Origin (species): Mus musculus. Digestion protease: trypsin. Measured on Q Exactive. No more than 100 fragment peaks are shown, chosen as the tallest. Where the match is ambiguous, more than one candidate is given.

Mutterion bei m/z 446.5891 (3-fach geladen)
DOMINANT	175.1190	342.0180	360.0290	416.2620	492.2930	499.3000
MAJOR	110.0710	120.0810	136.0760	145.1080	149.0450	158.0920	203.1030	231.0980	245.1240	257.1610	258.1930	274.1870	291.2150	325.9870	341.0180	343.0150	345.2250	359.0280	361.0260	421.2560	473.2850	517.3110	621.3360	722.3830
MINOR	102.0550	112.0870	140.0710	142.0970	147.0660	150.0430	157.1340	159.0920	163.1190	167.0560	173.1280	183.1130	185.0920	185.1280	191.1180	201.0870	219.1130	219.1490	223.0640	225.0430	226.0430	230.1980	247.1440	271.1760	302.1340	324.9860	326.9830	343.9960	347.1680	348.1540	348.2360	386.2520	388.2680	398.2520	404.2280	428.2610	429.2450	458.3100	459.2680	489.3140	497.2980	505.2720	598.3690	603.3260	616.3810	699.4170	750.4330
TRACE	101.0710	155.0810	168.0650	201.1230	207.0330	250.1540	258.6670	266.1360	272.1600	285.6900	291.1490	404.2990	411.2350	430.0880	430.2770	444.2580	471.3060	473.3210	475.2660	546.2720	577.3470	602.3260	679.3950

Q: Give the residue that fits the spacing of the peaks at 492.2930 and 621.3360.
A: For a gap of 129.0430, the match is glutamate (E), with residue mass 129.0426.

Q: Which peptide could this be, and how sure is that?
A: (+144.10)-LSATVTEAFVR (almost certain)

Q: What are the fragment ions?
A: y1 +R at 175.12, y2 +V at 274.19, y3 +F at 421.26, y4 +A at 492.29, y5 +E at 621.34, y6 +T at 722.38, b1 +(+144.10)-L at 258.19, b2 +S at 345.23, b3 +A at 416.26, b4 +T at 517.31, b5 +V at 616.38, y1-NH3 at 158.09, y2-NH3 at 257.16, y3-NH3 at 404.23, y4-NH3 at 475.27, y5-H2O at 603.33, b3-H2O at 398.25, b4-H2O at 499.30, b5-H2O at 598.37, b6-H2O at 699.42, a1 at 230.20, a3 at 388.27, a4 at 489.31, int TV-CO at 173.13, int TV-H2O at 183.11, int AF-CO at 191.12, int EA at 201.09, int TV at 201.12, int TE-CO at 203.10, int AF at 219.11, int FV-CO at 219.15, int TE at 231.10, int FV at 247.14, int ATV at 272.16, int TEA at 302.13, int EAF at 348.15, imm. E at 102.06, imm. R-NH3 at 112.09, imm. F at 120.08, whole tag at 145.11

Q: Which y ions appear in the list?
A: y1, y2, y3, y4, y5 and y6.

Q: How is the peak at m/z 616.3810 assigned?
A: m/z 616.3810 is identified as b5, representing the first 5 residues (LSATV), charge 1+.